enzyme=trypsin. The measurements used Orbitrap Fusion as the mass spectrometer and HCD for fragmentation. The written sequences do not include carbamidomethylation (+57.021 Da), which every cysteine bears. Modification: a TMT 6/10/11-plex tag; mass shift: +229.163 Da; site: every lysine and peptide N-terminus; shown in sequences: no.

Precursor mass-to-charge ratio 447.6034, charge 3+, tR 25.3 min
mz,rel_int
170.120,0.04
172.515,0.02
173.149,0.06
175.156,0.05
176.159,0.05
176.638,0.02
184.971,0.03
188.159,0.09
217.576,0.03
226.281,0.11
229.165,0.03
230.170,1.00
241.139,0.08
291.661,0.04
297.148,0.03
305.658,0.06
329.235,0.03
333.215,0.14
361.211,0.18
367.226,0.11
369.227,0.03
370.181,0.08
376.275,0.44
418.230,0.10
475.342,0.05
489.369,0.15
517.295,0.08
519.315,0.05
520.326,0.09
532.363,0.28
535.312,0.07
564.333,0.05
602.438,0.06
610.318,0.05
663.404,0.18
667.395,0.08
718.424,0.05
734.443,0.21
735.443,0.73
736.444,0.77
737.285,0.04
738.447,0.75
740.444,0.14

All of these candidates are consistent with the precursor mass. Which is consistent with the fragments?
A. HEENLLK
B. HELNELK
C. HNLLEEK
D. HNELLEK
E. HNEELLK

The peptide is HNEELLK (E). Matching b and y ions: 5 for A, 3 for B, 3 for C, 5 for D and 8 for E.

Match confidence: 0.98
Assignments:
  230.170 cleaved tag
  241.139 b2++
  297.148 b3-NH3++
  305.658 b3++
  367.226 b1
  370.181 b4++
  376.275 y1
  489.369 y2
  602.438 y3
  610.318 b3